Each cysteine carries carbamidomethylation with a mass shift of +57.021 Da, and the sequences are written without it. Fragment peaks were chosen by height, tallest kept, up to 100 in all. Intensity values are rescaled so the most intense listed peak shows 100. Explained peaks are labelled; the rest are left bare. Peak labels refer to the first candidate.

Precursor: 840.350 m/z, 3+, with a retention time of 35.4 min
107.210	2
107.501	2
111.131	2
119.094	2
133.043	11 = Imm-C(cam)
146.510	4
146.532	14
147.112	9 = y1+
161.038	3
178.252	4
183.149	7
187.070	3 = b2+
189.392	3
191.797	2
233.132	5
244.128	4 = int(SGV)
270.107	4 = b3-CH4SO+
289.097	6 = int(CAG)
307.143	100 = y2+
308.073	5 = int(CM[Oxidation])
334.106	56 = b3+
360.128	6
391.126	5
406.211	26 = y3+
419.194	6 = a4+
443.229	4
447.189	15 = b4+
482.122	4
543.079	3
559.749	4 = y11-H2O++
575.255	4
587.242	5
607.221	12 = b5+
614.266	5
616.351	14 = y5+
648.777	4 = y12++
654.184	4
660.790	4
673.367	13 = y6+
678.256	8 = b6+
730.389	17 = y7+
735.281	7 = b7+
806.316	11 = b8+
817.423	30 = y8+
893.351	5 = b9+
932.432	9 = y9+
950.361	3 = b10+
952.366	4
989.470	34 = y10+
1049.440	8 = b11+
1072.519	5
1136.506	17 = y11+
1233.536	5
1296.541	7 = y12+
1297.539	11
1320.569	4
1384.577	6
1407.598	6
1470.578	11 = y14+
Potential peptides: {"DAM[Oxidation]ICAGASGVSSCM[Oxidation]GDSGGPLVCK": "very high"}
PTMs: oxidation on M3 and oxidation on M15
Monoisotopic mass: 2518.0267 Da
Cleavages seen: 21 of 24
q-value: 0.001
Neutral mass: 2518.028 Da
Order not fixed by the main ion series: D1-A2, P21-L22

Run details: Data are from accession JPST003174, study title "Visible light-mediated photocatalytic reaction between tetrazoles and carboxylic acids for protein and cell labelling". Cleaved with trypsin. How were the ions fragmented? By HCD.